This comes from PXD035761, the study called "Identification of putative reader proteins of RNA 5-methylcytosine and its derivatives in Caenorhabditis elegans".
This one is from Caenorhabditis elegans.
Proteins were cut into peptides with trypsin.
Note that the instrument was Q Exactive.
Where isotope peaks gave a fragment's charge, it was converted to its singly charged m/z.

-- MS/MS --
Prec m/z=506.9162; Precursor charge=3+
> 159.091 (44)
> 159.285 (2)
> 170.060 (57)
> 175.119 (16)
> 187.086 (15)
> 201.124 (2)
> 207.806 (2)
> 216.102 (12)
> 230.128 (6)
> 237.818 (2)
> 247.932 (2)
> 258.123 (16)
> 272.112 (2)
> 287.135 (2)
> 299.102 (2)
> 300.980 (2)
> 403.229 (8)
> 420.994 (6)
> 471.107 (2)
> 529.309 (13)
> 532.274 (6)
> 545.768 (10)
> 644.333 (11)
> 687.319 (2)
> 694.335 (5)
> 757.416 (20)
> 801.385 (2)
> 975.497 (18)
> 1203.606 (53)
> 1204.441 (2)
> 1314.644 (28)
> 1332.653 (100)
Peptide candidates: {"WELDRTWEVER": "near certain, 99%"}
Modifications: none
Elemental formula: C68H99N19O21
Calculated mass: 1517.7263 Da
Error: +0.3 ppm
Matched intensity: 65%
Protein: Cathepsin F (tag-196, O16454)
Location: 54-64
Taxon: Caenorhabditis elegans
Observed mass: 1517.727 Da
Order not fixed by the main ion series: R5-T6, V9-E10
What each peak is:
immonium W: 159.091
y1: 175.119
y4-NH3^2: 258.123
y2-NH3: 287.135
y3: 403.229
y4: 532.274
y8^2: 545.768
b6: 801.385
y7: 975.497
y9: 1203.606
y10-H2O: 1314.644
y10: 1332.653